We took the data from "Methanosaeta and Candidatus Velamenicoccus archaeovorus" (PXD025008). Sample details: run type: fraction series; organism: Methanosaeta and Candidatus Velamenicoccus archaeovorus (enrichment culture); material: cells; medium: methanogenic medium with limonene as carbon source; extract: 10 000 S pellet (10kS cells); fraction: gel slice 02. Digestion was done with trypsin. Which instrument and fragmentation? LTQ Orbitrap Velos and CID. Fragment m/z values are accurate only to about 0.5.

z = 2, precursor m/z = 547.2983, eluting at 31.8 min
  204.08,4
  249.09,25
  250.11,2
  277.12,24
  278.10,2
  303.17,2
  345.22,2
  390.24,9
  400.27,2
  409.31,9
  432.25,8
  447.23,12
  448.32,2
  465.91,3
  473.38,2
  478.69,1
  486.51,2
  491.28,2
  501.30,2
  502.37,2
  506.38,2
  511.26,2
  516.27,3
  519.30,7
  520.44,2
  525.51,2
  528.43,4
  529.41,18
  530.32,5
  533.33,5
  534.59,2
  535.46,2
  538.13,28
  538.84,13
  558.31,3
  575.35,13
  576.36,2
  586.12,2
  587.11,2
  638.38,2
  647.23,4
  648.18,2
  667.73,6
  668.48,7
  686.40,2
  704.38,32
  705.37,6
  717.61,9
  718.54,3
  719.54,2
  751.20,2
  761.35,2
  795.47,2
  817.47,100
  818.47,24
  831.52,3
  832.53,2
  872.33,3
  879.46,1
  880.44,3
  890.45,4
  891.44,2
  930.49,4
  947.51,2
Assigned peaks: 204.08 = y2, 303.17 = y3, 447.23 = y5, 575.35 = y6, 704.38 = y7, 817.47 = y8, 409.31 = y8 2+, 465.91 = y9 2+, 277.12 = b2, 519.30 = b4, 647.23 = b5, 890.45 = b8, 947.51 = b9, 558.31 = y6-NH3, 249.09 = a2, 390.24 = y4 or b3, 538.13 = p-H2O 2+, 448.32 = y5 M+1, 520.44 = b4 M+1, 576.36 = y6 M+1, 705.37 = y7 M+1, 818.47 = y8 M+1, 891.44 = b8 M+1
Call: YLLEQGSVGK
Probability correct: 0.99
PTMs: none | Chemical formula: C49H80N12O16 | Calculated monoisotopic mass: 1092.5815 Da | Precursor error: +0.5 ppm | Share of listed intensity explained: 69% | Backbone bonds with an ion: 8 of 9 | Observed mass: 1092.582 Da